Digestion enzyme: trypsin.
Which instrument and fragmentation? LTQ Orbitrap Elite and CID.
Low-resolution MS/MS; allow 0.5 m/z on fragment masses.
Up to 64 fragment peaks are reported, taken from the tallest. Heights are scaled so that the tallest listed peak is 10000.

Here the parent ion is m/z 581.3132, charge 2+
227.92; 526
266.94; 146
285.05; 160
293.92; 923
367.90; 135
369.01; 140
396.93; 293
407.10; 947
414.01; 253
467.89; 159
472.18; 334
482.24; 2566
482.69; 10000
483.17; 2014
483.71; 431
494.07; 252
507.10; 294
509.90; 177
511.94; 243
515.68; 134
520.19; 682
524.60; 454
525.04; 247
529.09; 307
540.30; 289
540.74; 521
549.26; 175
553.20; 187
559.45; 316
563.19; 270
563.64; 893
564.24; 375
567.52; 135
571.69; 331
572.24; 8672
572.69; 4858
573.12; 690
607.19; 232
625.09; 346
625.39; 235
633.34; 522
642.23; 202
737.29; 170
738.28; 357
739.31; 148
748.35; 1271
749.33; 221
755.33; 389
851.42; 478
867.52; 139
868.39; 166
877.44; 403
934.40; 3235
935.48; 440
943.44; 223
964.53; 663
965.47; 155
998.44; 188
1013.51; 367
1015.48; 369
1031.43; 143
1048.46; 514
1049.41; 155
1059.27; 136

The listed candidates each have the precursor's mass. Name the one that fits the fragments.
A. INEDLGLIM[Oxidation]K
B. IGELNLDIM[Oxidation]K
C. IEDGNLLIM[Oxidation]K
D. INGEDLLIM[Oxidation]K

D (INGEDLLIM[Oxidation]K).

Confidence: high, 99%
Peak assignments:
293.92 y2
407.10 y3
520.19 y4
633.34 y5
748.35 y6
877.44 y7
934.40 y8
1048.46 y9
227.92 b2
414.01 b4
529.09 b5
642.23 b6
755.33 b7
868.39 b8
1015.48 b9
738.28 b7-NH3
851.42 b8-NH3
572.24 precursor-H2O²⁺
739.31 b7-NH3 iso1
749.33 y6 iso1
935.48 y8 iso1
1049.41 y9 iso1